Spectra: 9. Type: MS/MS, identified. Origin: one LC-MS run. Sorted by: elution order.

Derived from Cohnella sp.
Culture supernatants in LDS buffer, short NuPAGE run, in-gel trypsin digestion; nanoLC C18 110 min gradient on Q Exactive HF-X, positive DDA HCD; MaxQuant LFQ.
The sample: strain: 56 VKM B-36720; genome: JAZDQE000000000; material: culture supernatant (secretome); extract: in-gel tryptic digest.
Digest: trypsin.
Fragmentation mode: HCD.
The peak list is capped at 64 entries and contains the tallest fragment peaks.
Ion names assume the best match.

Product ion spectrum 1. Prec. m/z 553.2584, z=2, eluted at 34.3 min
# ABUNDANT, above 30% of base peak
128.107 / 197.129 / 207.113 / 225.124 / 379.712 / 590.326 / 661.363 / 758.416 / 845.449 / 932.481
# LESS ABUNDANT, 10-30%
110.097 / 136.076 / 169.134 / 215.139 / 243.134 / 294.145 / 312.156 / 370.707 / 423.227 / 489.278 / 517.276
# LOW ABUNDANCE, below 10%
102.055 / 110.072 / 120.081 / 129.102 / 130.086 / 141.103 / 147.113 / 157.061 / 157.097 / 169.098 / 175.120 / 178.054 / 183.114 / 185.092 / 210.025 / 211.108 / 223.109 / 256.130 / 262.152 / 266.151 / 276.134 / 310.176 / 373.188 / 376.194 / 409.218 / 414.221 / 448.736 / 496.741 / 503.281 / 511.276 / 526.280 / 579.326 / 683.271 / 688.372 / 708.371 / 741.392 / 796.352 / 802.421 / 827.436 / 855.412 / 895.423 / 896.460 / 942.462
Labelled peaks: imm E 102.055; imm Y 136.076; y1 175.120; a2 223.109; y3 409.218; y5 579.326; y6 708.371; y7 855.412
ID: YSM[Oxidation]EGIAYR
Probability: 90%

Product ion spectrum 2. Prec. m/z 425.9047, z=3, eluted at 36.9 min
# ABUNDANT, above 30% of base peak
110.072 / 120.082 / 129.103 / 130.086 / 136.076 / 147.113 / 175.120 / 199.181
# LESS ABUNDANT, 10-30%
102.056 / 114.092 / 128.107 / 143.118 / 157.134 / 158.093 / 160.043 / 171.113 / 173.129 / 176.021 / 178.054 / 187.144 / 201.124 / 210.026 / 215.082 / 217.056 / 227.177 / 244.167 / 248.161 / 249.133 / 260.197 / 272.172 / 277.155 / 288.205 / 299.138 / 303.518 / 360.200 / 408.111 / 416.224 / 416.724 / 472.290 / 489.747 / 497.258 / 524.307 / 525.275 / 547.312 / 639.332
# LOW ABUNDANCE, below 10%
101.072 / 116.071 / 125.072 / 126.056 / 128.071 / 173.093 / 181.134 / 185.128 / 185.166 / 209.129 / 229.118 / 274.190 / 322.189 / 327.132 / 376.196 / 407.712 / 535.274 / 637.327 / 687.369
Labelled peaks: imm E 102.056; imm H 110.072; y1-H2O 129.103; y1-NH3 130.086; imm Y 136.076; y1 147.113; a2 199.181; b2 227.177; y2 260.197; y8²⁺ 489.747; y9²⁺ 525.275; y5 639.332
ID: LLATTHYSELK
Probability: 90%
Alternative assignments: LIATTHYSELK (5%)
Leucine and isoleucine cannot be told apart here.

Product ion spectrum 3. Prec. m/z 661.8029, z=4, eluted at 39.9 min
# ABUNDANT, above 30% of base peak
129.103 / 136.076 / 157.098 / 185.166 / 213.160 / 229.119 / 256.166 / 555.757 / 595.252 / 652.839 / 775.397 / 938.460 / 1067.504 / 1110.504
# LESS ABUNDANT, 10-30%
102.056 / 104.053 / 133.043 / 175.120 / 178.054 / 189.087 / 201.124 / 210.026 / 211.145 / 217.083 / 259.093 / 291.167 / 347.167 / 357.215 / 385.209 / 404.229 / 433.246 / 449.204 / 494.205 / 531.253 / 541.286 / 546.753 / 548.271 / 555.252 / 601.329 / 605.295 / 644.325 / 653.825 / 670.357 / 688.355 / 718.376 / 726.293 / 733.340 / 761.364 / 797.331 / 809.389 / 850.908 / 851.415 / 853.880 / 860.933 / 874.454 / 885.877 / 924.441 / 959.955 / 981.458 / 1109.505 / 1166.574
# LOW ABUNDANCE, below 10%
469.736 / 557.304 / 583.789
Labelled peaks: imm E 102.056; imm M 104.053; imm C(cam) 133.043; imm Y 136.076; y1 175.120; y3 347.167; y4 494.205; y5-CH4SO 531.253; y5 595.252; b5 601.329; y6 726.293; b6 761.364; y7 797.331; b13²⁺ 809.389; b14-H2O²⁺ 850.908; y15-CH4SO²⁺ 853.880; b7 874.454; y15²⁺ 885.877; b15²⁺ 924.441; b16²⁺ 959.955
ID: RLETTC[Carbamidomethyl]IYVTHDQTEAMTM[Oxidation]GDR
Probability: 90%
Another precursor seems to contribute: LVEEYFHSAAR (2+), giving b2 213.160; y4 404.229; y5 541.286; y6 688.355; y7 851.415; y9 1109.505

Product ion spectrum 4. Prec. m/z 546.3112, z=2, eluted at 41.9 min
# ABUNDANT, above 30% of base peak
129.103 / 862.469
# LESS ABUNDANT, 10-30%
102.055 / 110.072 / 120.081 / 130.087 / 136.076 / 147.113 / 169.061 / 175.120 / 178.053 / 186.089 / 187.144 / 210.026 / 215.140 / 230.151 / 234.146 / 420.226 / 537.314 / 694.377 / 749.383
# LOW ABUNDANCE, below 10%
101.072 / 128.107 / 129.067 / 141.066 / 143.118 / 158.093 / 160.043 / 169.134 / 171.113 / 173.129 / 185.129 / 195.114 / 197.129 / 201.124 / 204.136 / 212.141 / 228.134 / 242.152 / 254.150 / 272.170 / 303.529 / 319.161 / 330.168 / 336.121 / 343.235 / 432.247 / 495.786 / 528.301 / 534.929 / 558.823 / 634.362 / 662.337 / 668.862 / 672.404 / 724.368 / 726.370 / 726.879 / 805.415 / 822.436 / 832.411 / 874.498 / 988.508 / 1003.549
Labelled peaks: y1-H2O 129.103; y1-NH3 130.087; y1 147.113; b2-H2O 212.141; b2 230.151; y2 234.146; internal IDT 330.168; b3 343.235; y3 420.226; y8²⁺ 495.786; y5 634.362; y6 749.383; y7 862.469
ID: TKIDTLWSK
Probability: 99%
Another precursor seems to contribute: ASIQYVIDGK (2+), giving y2 204.136; y3 319.161; y4 432.247; y6 694.377; y7 822.436

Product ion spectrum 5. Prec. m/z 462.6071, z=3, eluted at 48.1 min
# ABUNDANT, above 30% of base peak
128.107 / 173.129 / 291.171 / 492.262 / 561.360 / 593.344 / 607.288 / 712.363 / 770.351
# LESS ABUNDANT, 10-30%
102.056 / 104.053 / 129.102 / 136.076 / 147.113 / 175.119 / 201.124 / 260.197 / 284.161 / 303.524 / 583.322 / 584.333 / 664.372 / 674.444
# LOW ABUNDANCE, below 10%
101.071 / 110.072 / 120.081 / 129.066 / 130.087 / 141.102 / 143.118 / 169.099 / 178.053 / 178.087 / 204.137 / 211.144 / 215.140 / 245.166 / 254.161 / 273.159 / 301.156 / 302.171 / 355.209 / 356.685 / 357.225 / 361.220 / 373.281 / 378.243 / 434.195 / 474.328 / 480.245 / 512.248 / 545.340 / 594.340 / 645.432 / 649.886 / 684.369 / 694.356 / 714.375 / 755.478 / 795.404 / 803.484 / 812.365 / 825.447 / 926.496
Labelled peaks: imm E 102.056; y1-H2O 129.102; y1-NH3 130.087; y1 147.113; a2 173.129; b2 201.124; y2 260.197; internal IST-H2O 284.161; internal IST 302.171; b6²⁺ 356.685; b3 357.225; y3 373.281; y4 474.328; internal RPEE 512.248; y5 561.360; b5 583.322; y10²⁺ 593.344; y11²⁺ 649.886; y6 674.444; a6 684.369; b6-H2O 694.356; b6 712.363; y7 803.484; b7 825.447
ID: SIRPEEISTLIK
Probability: 99%

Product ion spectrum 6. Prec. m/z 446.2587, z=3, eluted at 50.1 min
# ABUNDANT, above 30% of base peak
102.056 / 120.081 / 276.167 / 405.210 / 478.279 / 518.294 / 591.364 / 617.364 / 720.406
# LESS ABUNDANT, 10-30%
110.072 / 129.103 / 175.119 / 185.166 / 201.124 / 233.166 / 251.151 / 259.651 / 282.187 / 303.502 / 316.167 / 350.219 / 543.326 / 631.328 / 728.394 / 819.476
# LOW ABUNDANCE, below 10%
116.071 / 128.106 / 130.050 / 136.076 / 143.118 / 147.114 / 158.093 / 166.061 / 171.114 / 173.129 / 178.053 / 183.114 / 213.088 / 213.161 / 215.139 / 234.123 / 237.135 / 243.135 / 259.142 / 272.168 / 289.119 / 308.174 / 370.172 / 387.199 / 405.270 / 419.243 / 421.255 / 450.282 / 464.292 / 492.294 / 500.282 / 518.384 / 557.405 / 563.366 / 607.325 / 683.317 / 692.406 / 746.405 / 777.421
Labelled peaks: imm E 102.056; imm H 110.072; internal VA-CO 143.118; y1-NH3 158.093; internal VA 171.114; y1 175.119; internal VL-CO 185.166; internal VL 213.161; internal IE-CO 215.139; internal HV 237.135; internal IE 243.135; b2 251.151; y2-NH3 259.142; y4²⁺ 259.651; y2 276.167; internal HVA 308.174; b3 350.219; y3-H2O 387.199; y3 405.210; b4 421.255; a5 450.282; b5 478.279; y4-H2O 500.282; y4 518.294; a6 563.366; b6 591.364; y5 617.364; a7 692.406; b7 720.406; y6-H2O 728.394; y6 746.405; b8 819.476
ID: LHVAGIEVLETR
Probability: 99%

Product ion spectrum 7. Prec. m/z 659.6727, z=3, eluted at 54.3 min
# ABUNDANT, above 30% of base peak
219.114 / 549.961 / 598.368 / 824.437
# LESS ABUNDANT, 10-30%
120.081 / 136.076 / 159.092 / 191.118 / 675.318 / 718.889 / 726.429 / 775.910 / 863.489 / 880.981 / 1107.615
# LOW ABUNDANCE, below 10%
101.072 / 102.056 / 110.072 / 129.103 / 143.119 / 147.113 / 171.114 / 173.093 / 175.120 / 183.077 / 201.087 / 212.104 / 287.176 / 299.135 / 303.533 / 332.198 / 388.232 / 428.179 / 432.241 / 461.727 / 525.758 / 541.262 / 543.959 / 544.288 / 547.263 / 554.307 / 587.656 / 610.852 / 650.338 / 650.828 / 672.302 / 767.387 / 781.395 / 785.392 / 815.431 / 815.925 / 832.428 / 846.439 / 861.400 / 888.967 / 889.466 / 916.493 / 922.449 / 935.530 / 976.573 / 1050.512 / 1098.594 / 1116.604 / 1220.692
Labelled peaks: imm Q 101.072; a1 102.056; imm Y 136.076; imm W 159.092; a2 173.093; y1 175.120; b2-H2O 183.077; b2 201.087; b6-NH3²⁺ 332.198; y3 432.241; y4 547.263; y5 675.318; y13²⁺ 832.428; y6 861.400; y14²⁺ 888.967; y14²⁺ M+1 889.466; b9-H2O 935.530; b10-H2O 1098.594; b10 1116.604
ID: EAILRPSVSYWQDAWR
Probability: 90%
Another precursor seems to contribute: FALPNSEIMIHQPLGGVR (3+), giving b2 219.114; y4 388.232; y6 598.368; y7 726.429; y8 863.489; y9 976.573; y10 1107.615; y11 1220.692

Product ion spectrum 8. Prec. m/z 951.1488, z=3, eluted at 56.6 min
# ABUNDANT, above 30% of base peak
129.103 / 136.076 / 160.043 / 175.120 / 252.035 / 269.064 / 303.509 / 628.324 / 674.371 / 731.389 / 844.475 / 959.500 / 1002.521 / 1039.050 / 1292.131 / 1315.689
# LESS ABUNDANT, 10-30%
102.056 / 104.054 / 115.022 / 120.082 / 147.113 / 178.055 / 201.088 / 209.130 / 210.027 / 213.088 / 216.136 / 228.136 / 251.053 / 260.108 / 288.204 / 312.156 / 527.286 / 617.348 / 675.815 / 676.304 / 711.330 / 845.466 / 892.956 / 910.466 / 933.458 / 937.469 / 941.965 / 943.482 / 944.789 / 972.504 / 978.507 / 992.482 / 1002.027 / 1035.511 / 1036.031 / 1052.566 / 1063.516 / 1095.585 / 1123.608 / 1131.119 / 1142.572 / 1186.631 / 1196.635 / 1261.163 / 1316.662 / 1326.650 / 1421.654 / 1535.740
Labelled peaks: a1 102.056; imm M 104.054; y1 175.120; b2 201.088; y5 628.324; y19²⁺ 1039.050; y9 1052.566; y20²⁺ 1095.585; y10 1123.608; y21²⁺ 1131.119; y22²⁺ 1196.635
ID: EAMQMAIDANLDLVNVAPQAKPPVC[Carbamidomethyl]R
Probability: 90%

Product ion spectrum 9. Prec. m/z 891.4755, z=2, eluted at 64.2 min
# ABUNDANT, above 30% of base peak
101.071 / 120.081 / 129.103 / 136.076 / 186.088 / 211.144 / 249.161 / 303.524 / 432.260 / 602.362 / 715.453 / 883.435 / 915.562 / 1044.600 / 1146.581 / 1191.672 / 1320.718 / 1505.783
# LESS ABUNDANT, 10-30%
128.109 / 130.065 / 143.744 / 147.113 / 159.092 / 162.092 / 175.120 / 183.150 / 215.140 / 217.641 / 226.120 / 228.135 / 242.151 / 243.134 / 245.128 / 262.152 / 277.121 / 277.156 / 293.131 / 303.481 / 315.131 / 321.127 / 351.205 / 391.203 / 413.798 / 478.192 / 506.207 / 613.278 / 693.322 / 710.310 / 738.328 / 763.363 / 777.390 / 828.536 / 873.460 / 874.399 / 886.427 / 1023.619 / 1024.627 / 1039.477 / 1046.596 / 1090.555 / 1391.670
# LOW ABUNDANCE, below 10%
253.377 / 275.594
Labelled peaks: imm Q 101.071; imm F 120.081; imm Y 136.076; y1 175.120; internal GQ 186.088; internal GLG 228.135; y2-NH3 245.128; a2 249.161; y2 262.152; internal EF 277.121; b2 277.156; internal GQE 315.131; y4 432.260; internal YGQE 478.192; y6 602.362; y7 715.453; y8 828.536; y9 915.562; y10 1044.600; y11 1191.672; y12 1320.718; y14 1505.783
ID: LYGQEFESLIGLGLSR
Probability: 99%